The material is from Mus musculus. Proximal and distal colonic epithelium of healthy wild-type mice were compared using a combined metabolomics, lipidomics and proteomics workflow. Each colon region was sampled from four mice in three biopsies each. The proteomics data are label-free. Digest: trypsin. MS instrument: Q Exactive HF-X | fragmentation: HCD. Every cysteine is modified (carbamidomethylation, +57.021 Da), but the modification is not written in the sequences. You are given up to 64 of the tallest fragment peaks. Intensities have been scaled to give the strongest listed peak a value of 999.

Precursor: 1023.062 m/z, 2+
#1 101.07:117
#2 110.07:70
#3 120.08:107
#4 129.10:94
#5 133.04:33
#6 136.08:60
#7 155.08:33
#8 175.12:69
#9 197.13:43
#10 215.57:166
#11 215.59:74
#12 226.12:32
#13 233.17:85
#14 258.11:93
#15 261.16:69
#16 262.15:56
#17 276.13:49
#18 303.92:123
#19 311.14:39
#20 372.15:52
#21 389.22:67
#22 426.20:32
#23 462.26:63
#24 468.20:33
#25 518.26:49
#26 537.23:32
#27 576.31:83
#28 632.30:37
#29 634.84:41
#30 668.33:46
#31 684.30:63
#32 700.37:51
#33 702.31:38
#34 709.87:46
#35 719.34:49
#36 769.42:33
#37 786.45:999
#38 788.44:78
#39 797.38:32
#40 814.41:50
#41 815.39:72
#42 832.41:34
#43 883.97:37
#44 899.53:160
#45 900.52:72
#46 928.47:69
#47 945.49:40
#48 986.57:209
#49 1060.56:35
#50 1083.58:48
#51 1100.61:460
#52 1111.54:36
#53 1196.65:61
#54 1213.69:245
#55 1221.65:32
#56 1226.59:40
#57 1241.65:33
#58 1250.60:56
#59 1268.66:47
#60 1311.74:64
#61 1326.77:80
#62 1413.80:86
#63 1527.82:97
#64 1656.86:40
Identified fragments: y1 +R at 175.12 | y2 +S at 262.15 | y4 +SL at 462.26 | y5 +N at 576.31 | y7 +PL at 786.45 | y8 +L at 899.53 | y9 +S at 986.57 | y10 +N at 1100.61 | y11 +L at 1213.69 | y12 +L at 1326.77 | y13 +S at 1413.80 | y14 +N at 1527.82 | b2 +LF at 261.16 | b3 +Q at 389.22 | b4 +E at 518.26 | b5 +N at 632.30 | b6 +S at 719.34 | b7 +L at 832.41 | b8 +L at 945.49 | y7-NH3 at 769.42 | y10-NH3 at 1083.58 | y11-NH3 at 1196.65 | y16-H2O++ at 883.97 | b6-NH3 at 702.31 | b7-H2O at 814.41 | b7-NH3 at 815.39 | b8-NH3 at 928.47 | b11-H2O at 1241.65 | a2 at 233.17 | internal-QE at 258.11 | internal-FQ at 276.13 | internal-QEN at 372.15 | imm(Q) at 101.07 | imm(F) at 120.08
Possible identities:
- LFQENSLLNSLPLNSLSR - 90%
Explained intensity: 70%
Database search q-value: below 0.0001
Protein: Renin receptor (Atp6ap2, Q9CYN9)
Residues: 159-176
Species: Mus musculus
Measured neutral mass: 2044.109 Da
Order taken from the database: L1-F2, P12-L13, S15-L16